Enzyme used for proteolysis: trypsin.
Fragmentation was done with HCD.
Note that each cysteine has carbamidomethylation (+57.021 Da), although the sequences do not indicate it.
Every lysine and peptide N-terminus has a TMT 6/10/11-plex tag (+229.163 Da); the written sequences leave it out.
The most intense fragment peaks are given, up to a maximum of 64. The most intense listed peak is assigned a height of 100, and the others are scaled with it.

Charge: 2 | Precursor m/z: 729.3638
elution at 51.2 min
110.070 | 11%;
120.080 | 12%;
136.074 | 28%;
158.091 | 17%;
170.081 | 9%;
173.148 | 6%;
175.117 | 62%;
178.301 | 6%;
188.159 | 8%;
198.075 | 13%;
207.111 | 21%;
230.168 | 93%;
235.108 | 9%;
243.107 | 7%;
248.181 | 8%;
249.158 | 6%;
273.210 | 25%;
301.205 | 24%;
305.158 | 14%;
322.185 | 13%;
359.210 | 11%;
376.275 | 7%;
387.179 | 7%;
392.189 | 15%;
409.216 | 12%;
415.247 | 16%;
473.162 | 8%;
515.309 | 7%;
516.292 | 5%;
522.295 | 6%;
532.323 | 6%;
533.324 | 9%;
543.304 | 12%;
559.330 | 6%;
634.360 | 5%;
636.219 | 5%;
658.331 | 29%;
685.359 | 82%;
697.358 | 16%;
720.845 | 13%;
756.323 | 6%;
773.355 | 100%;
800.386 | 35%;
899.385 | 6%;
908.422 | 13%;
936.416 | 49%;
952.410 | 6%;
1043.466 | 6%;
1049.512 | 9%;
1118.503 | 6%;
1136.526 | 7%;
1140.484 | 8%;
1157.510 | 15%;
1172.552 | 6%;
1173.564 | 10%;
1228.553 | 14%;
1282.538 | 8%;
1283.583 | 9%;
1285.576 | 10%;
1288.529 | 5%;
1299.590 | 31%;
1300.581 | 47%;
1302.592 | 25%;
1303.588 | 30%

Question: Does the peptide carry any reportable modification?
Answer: Nope.

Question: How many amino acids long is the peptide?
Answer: It has 10 residues.

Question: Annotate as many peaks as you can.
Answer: y1+ (175.117), y2+ (322.185), y3+ (409.216), y4+ (522.295), y5+ (685.359), y6+ (800.386), y8+ (1043.466), y9+ (1157.510), b1+ (301.205), b2+ (415.247), b3+ (543.304), b4+ (658.331), b5+ (773.355), b6+ (936.416), b7+ (1049.512), b8+ (1136.526), y1-NH3+ (158.091), y2-NH3+ (305.158), y3-NH3+ (392.189), y9-NH3+ (1140.484), b5-NH3+ (756.323), a1+ (273.210), a3+ (515.309), a6+ (908.422), precursor-NH3++ (720.845), int SF-CO (207.111), int SF (235.108), int NQ (243.107), imm(F) (120.080), imm(Y) (136.074), tag ion (230.168)

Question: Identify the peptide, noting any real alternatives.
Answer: ANQDDYISFR
Match probability: 99%